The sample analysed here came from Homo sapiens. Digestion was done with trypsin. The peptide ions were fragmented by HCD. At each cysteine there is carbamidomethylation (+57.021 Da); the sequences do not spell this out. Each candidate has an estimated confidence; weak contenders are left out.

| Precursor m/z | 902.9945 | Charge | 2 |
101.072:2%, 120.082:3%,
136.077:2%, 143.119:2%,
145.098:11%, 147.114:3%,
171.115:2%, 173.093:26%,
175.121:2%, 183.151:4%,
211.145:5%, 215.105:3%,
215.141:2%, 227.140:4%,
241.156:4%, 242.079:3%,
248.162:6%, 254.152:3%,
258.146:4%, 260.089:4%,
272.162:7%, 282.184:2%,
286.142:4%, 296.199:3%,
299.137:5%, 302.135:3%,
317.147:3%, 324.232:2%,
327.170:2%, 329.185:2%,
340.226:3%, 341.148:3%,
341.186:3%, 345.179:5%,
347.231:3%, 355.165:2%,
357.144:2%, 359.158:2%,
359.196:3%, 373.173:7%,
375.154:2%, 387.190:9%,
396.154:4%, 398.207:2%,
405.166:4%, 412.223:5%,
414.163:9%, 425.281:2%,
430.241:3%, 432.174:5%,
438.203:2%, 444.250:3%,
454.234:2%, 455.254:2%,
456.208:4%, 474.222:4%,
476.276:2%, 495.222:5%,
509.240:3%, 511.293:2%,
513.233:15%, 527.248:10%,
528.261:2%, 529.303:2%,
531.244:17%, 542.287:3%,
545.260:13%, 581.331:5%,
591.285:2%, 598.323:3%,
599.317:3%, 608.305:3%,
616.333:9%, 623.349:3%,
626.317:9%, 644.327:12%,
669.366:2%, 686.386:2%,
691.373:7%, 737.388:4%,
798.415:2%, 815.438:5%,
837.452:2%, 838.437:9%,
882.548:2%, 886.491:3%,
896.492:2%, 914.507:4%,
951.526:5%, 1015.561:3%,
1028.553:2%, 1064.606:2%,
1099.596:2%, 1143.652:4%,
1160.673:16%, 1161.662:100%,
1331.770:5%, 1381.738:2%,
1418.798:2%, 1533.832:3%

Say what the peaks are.
y1 +K = 147.114, y2 +T = 248.162, y3 +V = 347.231, y4 +Q[+0.9840] = 476.276, y5 +F = 623.349, y6 +N = 737.388, y7 +T = 838.437, y8 +L = 951.526, y9 +L = 1064.606, y10 +P = 1161.662, y10++ = 581.331, y12 +GI = 1331.770, y13 +S = 1418.798, y14 +D = 1533.832, b2 +TA = 173.093, b3 +V = 272.162, b4 +D = 387.190, b5 +S = 474.222, b6 +G = 531.244, b7 +I = 644.327, y10-H2O = 1143.652, b3-H2O = 254.152, b5-H2O = 456.208, b6-H2O = 513.233, b7-H2O = 626.317, a2 = 145.098, a4 = 359.196, a7 = 616.333, internal AV-CO = 143.119, internal AV = 171.115, internal IP-CO = 183.151, internal IP = 211.145, internal VD = 215.105, internal LT = 215.141, internal DSG-H2O = 242.079, internal SGI = 258.146, internal DSG = 260.089, internal AVD = 286.142, internal VDS = 302.135, internal IPL = 324.232, internal LTN = 329.185, internal VDSG = 359.158, internal AVDS = 373.173, internal PLLT = 425.281, immonium F = 120.082

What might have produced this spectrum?
#1 TAVDSGIPLLTNFQ[+0.9840]VTK [98%]

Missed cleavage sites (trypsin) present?
No site was missed.

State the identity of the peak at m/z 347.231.
m/z 347.231 is labelled y3, which refers to the last 3 residues (VTK), charge 1+.

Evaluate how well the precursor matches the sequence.
Compared with the calculated m/z (902.9882), the error amounts to +7.0 ppm.